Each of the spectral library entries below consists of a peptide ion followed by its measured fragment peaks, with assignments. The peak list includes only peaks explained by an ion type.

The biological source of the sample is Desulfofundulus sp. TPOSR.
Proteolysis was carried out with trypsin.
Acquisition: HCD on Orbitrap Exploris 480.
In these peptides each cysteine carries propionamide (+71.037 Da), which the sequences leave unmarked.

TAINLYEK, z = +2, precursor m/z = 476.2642
129.103;13% <y1-H2O>
130.087;5% <y1-NH3>
136.076;11% <imm. Y>
145.098;100% <a2>
147.114;13% <y1>
173.093;55% <b2>
200.141;6% <int. IN-CO>
228.135;22% <int. IN>
258.146;8% <y2-H2O>
276.157;12% <y2>
277.157;3% <int. LY>
293.114;5% <int. YE>
299.172;4% <int. AIN>
341.220;15% <int. INL>
390.222;3% <y6²⁺>
391.200;11% <int. NLY>
439.221;30% <y3>
467.256;3% <precursor-H2O²⁺>
520.245;4% <int. NLYE>
552.305;20% <y4>
649.320;10% <y5-NH3>
666.349;64% <y5>
762.403;3% <y6-NH3>
779.434;81% <y6>
850.471;21% <y7>
Confidence: 99%